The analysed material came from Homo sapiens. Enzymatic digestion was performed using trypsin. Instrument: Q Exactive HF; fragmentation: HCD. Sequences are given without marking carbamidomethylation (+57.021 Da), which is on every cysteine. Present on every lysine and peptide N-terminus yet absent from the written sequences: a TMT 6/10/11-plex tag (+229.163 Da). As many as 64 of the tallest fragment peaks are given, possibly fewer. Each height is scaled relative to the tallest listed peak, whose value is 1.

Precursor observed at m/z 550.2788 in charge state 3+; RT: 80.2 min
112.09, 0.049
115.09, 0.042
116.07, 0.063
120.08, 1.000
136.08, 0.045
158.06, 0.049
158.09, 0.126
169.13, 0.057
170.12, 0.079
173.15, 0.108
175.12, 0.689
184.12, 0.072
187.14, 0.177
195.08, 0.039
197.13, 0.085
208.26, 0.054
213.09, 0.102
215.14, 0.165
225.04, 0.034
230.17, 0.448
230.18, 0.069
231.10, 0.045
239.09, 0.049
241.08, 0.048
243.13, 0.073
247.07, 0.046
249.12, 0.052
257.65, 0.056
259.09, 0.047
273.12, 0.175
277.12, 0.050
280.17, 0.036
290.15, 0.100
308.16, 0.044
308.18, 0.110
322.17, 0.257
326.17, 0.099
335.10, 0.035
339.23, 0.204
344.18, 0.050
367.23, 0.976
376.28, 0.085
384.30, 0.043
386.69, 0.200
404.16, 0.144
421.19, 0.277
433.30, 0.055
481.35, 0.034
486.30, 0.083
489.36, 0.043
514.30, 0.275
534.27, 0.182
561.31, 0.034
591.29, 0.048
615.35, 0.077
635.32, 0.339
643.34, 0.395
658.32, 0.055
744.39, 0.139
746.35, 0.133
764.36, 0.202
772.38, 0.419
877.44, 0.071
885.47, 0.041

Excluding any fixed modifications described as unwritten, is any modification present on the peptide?
No, none to report.

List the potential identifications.
HFEELETIMDR
Assignment confidence: 0.99

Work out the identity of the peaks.
Imm-R-NH3 112.09
Imm-F 120.08
y1-NH3 158.09
y1 175.12
b1++ 184.12
internal-TI-CO 187.14
internal-TI-H2O 197.13
internal-ET-H2O 213.09
internal-TI 215.14
cleaved tag 230.17
internal-ET 231.10
internal-EE-H2O 241.08
internal-EL 243.13
internal-MD 247.07
internal-FE-CO 249.12
b2++ 257.65
internal-EE 259.09
y2-NH3 273.12
internal-FE 277.12
y2 290.15
b3++ 322.17
internal-LET-H2O 326.17
a1 339.23
internal-LET 344.18
b1 367.23
b4++ 386.69
y3-NH3 404.16
y3 421.19
a2 486.30
b2 514.30
y4 534.27
a3 615.35
y5 635.32
b3 643.34
a4 744.39
y6-H2O 746.35
y6 764.36
b4 772.38
y7 877.44
b5 885.47

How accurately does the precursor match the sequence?
The theoretical m/z is 550.2783, which gives an error of +1.0 ppm.

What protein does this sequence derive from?
SWI/SNF complex subunit SMARCC1 (SMARCC1, Q92922), residues 913 to 923 (shared; other genes: 1).

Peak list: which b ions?
b1, b2, b3, b4 and b5.

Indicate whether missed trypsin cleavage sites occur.
Missed cleavages: none.